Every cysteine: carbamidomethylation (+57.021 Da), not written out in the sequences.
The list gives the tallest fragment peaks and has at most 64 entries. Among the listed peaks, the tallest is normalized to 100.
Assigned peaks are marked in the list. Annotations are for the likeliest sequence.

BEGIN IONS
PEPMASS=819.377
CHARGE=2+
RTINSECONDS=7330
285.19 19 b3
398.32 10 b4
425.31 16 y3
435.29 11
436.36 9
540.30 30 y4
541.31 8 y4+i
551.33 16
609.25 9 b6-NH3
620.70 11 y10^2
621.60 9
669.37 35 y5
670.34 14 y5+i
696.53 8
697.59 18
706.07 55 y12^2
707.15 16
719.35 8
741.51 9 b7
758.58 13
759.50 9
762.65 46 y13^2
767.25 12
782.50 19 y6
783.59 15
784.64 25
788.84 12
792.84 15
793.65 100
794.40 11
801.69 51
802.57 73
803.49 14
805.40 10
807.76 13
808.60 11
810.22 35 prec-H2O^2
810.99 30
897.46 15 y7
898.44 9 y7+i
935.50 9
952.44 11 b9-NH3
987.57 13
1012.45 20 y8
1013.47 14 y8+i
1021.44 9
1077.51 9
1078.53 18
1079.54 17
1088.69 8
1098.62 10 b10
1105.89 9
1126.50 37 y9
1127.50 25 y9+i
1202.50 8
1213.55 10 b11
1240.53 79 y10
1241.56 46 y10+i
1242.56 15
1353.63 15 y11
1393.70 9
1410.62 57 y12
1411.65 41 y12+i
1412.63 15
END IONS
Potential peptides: {"NLGLNNDDIEDFMK": "99%"}
Formula: C69H108N18O26S
Calculated monoisotopic mass: 1636.7403 Da
Bond coverage: 11 of 13
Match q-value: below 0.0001
Observed mass: 1636.739 Da

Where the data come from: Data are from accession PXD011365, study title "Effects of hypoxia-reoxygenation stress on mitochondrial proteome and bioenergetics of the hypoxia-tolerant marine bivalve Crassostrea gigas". The sample is from Magallana gigas. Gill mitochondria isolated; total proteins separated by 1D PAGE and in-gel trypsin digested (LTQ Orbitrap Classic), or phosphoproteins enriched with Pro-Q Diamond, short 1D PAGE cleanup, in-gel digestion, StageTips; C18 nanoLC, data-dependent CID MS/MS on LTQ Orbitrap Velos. Protease for the digest: trypsin. Ions fragmented via CID. Expect fragment mass errors of up to 0.5 m/z.